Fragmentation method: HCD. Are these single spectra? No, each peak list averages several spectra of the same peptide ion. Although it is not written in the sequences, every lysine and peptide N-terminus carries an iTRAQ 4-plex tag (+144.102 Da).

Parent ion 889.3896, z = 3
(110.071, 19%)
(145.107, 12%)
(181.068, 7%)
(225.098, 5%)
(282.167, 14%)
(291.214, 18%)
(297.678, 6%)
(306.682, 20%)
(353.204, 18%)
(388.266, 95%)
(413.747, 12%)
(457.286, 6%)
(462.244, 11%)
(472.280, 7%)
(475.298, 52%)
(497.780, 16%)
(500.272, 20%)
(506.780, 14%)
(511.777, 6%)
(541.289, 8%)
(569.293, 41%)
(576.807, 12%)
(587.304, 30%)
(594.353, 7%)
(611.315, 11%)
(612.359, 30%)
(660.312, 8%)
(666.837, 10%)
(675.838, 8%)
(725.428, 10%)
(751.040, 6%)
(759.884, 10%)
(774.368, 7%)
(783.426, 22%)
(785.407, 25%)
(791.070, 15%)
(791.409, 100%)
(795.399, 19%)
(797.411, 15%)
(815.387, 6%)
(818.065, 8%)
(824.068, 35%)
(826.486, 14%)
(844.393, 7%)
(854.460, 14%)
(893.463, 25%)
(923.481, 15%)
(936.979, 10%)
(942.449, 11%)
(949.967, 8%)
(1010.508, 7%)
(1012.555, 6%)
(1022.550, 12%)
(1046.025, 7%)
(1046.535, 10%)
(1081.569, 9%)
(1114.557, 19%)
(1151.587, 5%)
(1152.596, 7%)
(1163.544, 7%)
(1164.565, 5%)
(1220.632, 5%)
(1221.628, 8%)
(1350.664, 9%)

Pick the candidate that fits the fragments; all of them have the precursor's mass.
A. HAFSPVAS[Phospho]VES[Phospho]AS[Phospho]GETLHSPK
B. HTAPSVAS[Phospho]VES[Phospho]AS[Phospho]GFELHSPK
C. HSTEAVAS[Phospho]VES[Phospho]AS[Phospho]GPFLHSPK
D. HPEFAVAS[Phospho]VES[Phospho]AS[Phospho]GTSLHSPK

The answer is A.

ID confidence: 99%
Peak labels: y1+ 291.214; y2+ 388.266; y3+ 475.298; y4+ 612.359; y4++ 306.682; y6+ 826.486; y6++ 413.747; y8+ 1012.555; y8++ 506.780; b1+ 282.167; b2+ 353.204; b3+ 500.272; b4+ 587.304; b6+ 783.426; b7+ 854.460; y3-H2O+ 457.286; y4-H2O+ 594.353; y4-H2O++ 297.678; y9-H3PO4+ 1081.569; y9-H3PO4++ 541.289; y10-H3PO4++ 576.807; y11-H3PO4++ 660.312; y13-H3PO4++ 774.368; b4-H2O+ 569.293; b8-H3PO4+ 923.481; b8-H3PO4++ 462.244; b9-H3PO4+ 1022.550; b9-H3PO4++ 511.777; b10-H3PO4+ 1151.587; a3+ 472.280; internal-HS 225.098; immonium H 110.071; whole tag 145.107; b10-H3PO4+ 13C 1152.596